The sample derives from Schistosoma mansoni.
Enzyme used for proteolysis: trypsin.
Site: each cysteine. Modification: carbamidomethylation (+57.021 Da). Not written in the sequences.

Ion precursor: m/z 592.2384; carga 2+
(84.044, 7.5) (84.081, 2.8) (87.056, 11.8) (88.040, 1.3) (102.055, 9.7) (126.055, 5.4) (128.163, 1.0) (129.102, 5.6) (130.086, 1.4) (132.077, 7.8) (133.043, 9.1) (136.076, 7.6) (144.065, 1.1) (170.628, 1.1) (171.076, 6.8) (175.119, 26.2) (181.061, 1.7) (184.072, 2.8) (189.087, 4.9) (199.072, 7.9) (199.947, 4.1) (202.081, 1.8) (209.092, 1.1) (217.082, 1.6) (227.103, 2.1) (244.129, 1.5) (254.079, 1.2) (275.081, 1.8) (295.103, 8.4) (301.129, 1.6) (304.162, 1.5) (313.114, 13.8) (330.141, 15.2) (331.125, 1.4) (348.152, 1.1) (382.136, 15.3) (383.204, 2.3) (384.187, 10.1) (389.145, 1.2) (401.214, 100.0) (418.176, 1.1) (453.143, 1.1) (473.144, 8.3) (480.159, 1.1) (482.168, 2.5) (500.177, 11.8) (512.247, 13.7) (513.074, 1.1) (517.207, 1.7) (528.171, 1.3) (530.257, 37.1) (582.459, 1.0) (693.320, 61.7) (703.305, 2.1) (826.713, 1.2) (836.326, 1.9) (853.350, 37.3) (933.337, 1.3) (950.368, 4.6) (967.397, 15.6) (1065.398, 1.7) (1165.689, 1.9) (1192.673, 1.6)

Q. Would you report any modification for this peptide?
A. Nope.

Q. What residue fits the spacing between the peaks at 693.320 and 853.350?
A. With a residue mass of 160.031, cysteine (C) with carbamidomethylation matches the gap of 160.030.

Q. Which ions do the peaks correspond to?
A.
  175.12 y1
  304.16 y2
  401.21 y3
  530.26 y4
  693.32 y5
  853.35 y6
  967.40 y7
  217.08 b2
  331.13 b3
  383.20 y3-H2O
  384.19 y3-NH3
  512.25 y4-H2O
  836.33 y6-NH3
  418.18 y6-H2O++
  950.37 y7-NH3
  199.07 b2-H2O
  313.11 b3-H2O
  473.14 b4-H2O
  102.06 a1
  189.09 a2
  184.07 SN-H2O internal
  202.08 SN internal
  209.09 EP-H2O internal
  227.10 EP internal
  275.08 NC internal
  453.14 CYE internal
  84.04 imm. E-H2O
  87.06 imm. N
  133.04 imm. C(cam)
  136.08 imm. Y

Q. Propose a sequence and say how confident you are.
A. {"ESNCYEPER": "confident, 99%"}

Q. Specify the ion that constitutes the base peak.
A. Ion y3 is the peak at m/z 401.214: the last 3 residues (PER), charge 1+.